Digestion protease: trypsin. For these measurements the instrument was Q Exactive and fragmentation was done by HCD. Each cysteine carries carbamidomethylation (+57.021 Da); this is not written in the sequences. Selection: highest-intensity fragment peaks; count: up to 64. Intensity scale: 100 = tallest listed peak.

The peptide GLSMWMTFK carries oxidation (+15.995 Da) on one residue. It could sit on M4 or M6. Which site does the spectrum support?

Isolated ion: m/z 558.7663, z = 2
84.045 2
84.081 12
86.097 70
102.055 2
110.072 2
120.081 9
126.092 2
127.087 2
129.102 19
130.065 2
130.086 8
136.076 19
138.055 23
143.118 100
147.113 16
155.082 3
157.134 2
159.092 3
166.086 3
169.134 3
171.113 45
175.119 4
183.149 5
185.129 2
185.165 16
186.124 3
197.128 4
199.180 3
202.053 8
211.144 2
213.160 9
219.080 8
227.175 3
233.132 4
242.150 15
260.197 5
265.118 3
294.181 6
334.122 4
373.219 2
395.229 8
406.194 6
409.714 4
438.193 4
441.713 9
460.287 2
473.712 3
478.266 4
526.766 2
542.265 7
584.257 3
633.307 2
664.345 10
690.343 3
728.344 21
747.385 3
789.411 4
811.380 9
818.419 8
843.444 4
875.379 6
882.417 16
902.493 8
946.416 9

Result: site M6, GLSMWM(+15.99)TFK. The assignment to M6 agrees with y4 at 542.265 and y5 at 728.344, while the assignment to M4 does not.

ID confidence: confident, 99%
Ions assigned:
K-17 immonium 84.081
L/I immonium 86.097
F immonium 120.081
y1-18 129.102
y1-17 130.086
a2 143.118
y1 147.113
W immonium 159.092
b2 171.113
internal SM 219.080
y2 294.181
internal WM(+15.99) 334.122
y3 395.229
y7-64^2+ 441.713
y7^2+ 473.712
y4-64 478.266
parent-64^2+ 526.766
y4 542.265
y5-64 664.345
y5 728.344
y7-64 882.417
y7 946.416